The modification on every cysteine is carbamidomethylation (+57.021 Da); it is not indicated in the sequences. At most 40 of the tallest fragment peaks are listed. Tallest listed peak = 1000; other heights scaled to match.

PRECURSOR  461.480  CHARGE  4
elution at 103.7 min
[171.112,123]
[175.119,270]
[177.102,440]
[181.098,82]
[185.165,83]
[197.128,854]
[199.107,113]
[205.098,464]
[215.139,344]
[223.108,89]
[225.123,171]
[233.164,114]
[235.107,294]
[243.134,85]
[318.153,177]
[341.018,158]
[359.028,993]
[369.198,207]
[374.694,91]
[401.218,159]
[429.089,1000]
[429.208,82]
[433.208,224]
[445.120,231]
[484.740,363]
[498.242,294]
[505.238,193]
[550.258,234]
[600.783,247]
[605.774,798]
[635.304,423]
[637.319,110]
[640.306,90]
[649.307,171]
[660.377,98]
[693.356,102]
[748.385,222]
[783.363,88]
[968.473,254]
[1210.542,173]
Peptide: EIGFVPTMGYLHEGHR 99%
Elemental formula: C83H123N23O23S
Matched intensity: 38%
Backbone bonds with an ion: 10 of 15
Protein: Pantothenate synthetase (panC, O67891)
Position in protein: 24-39
Species: Aquifex aeolicus
Neutral mass: 1841.891 Da
Residues whose order the peaks leave open: E1-I2, G3-V5, G9-Y10, G14-H15
Explained peaks:
[171.112,123] "?"
[175.119,270] "y(1)"
[177.102,440] "?"
[181.098,82] "?"
[185.165,83] "?"
[197.128,854] "?"
[199.107,113] "?"
[205.098,464] "?"
[215.139,344] "a(2)"
[223.108,89] "?"
[225.123,171] "b(2)-H2O"
[233.164,114] "?"
[235.107,294] "?"
[243.134,85] "b(2)"
[318.153,177] "y(5)²⁺"
[341.018,158] "?"
[359.028,993] "?"
[369.198,207] "y(3)"
[374.694,91] "y(6)²⁺"
[401.218,159] "int GFVP"
[429.089,1000] "?"
[429.208,82] "b(4)-H2O"
[433.208,224] "y(11)³⁺"
[445.120,231] "?"
[484.740,363] "y(8)²⁺"
[498.242,294] "y(4)"
[505.238,193] "?"
[550.258,234] "y(9)²⁺"
[600.783,247] "y(10)²⁺"
[605.774,798] "?"
[635.304,423] "y(5)"
[637.319,110] "?"
[640.306,90] "y(11)-H2O²⁺"
[649.307,171] "y(11)²⁺"
[660.377,98] "?"
[693.356,102] "?"
[748.385,222] "y(6)"
[783.363,88] "?"
[968.473,254] "y(8)"
[1210.542,173] "?"

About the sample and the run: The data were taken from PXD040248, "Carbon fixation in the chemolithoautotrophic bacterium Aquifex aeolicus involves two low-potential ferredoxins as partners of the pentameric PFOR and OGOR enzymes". The sample material stems from Aquifex aeolicus. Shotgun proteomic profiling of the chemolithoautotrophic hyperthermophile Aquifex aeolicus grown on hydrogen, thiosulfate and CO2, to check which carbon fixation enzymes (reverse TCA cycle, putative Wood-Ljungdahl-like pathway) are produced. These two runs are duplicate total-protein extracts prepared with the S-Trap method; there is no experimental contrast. Sample conditions: strain: VF5; material: cells; medium: SME mineral medium with thiosulfate under H2/CO2; time: late exponential phase; extract: total protein extract (5% SDS), S-Trap digestion. Protease: trypsin. Fragment spectra were generated by HCD and measured on Q Exactive.